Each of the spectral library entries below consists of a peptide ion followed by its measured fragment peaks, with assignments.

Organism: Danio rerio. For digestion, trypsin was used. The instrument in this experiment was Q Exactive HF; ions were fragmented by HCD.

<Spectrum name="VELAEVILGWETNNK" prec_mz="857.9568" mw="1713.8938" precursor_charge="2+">
<ions>
<p peak_mz="120.081" abundance="33"/>
<p peak_mz="175.120" abundance="23"/>
<p peak_mz="185.165" abundance="41" ion="int VI-CO"/>
<p peak_mz="201.124" abundance="26" ion="a2"/>
<p peak_mz="213.160" abundance="32" ion="int VI"/>
<p peak_mz="229.119" abundance="84" ion="b2"/>
<p peak_mz="261.156" abundance="18" ion="y2"/>
<p peak_mz="270.181" abundance="58"/>
<p peak_mz="300.158" abundance="21" ion="int AEV"/>
<p peak_mz="314.171" abundance="22" ion="int ELA"/>
<p peak_mz="342.204" abundance="43" ion="b3"/>
<p peak_mz="355.272" abundance="36"/>
<p peak_mz="383.266" abundance="28" ion="int VILG"/>
<p peak_mz="399.226" abundance="17"/>
<p peak_mz="413.240" abundance="30" ion="b4"/>
<p peak_mz="437.252" abundance="25"/>
<p peak_mz="476.249" abundance="29" ion="y4"/>
<p peak_mz="542.284" abundance="33" ion="b5"/>
<p peak_mz="552.281" abundance="20"/>
<p peak_mz="641.355" abundance="31" ion="b6"/>
<p peak_mz="655.374" abundance="19"/>
<p peak_mz="667.872" abundance="28"/>
<p peak_mz="680.376" abundance="23"/>
<p peak_mz="724.417" abundance="16"/>
<p peak_mz="752.924" abundance="76"/>
<p peak_mz="791.376" abundance="19" ion="y6"/>
<p peak_mz="802.461" abundance="26"/>
<p peak_mz="809.417" abundance="40"/>
<p peak_mz="848.391" abundance="88" ion="y7"/>
<p peak_mz="922.503" abundance="56"/>
<p peak_mz="961.479" abundance="50" ion="y8"/>
<p peak_mz="962.467" abundance="30"/>
<p peak_mz="993.539" abundance="84"/>
<p peak_mz="1074.562" abundance="44" ion="y9"/>
<p peak_mz="1106.622" abundance="51"/>
<p peak_mz="1173.628" abundance="22" ion="y10"/>
<p peak_mz="1221.651" abundance="100" ion="b11-H2O"/>
<p peak_mz="1302.664" abundance="17" ion="y11"/>
<p peak_mz="1334.734" abundance="68"/>
<p peak_mz="1504.839" abundance="45"/>
</ions>
</Spectrum>
Certainty: high, 99%

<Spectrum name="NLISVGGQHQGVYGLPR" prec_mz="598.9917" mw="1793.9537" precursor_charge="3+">
<ions>
<p peak_mz="110.072" abundance="18" ion="imm(H)"/>
<p peak_mz="120.081" abundance="32"/>
<p peak_mz="129.103" abundance="60"/>
<p peak_mz="136.076" abundance="13" ion="imm(Y)"/>
<p peak_mz="147.113" abundance="8"/>
<p peak_mz="155.118" abundance="9"/>
<p peak_mz="159.113" abundance="10"/>
<p peak_mz="173.129" abundance="8" ion="int IS-CO"/>
<p peak_mz="183.114" abundance="16" ion="int IS-H2O"/>
<p peak_mz="200.140" abundance="100" ion="a2"/>
<p peak_mz="201.124" abundance="9" ion="int IS"/>
<p peak_mz="228.135" abundance="56" ion="b2"/>
<p peak_mz="242.188" abundance="11"/>
<p peak_mz="272.171" abundance="17" ion="y2"/>
<p peak_mz="341.219" abundance="19" ion="b3"/>
<p peak_mz="371.228" abundance="8"/>
<p peak_mz="375.239" abundance="14"/>
<p peak_mz="442.277" abundance="10" ion="y4"/>
<p peak_mz="513.777" abundance="13" ion="y9²⁺"/>
<p peak_mz="526.637" abundance="15"/>
<p peak_mz="564.328" abundance="10"/>
<p peak_mz="605.343" abundance="18" ion="y5"/>
<p peak_mz="606.329" abundance="10"/>
<p peak_mz="634.831" abundance="35" ion="y12²⁺"/>
<p peak_mz="660.880" abundance="26"/>
<p peak_mz="684.362" abundance="23" ion="y13²⁺"/>
<p peak_mz="716.400" abundance="12"/>
<p peak_mz="719.368" abundance="7" ion="y14-NH3²⁺"/>
<p peak_mz="725.403" abundance="56"/>
<p peak_mz="727.881" abundance="58" ion="y14²⁺"/>
<p peak_mz="758.423" abundance="7"/>
<p peak_mz="761.433" abundance="29" ion="y7"/>
<p peak_mz="776.406" abundance="12"/>
<p peak_mz="784.423" abundance="39" ion="y15²⁺"/>
<p peak_mz="889.491" abundance="23" ion="y8"/>
<p peak_mz="947.522" abundance="9"/>
<p peak_mz="969.449" abundance="10"/>
<p peak_mz="1010.494" abundance="7"/>
<p peak_mz="1026.552" abundance="18" ion="y9"/>
<p peak_mz="1268.636" abundance="8"/>
</ions>
</Spectrum>
Certainty: high, 99%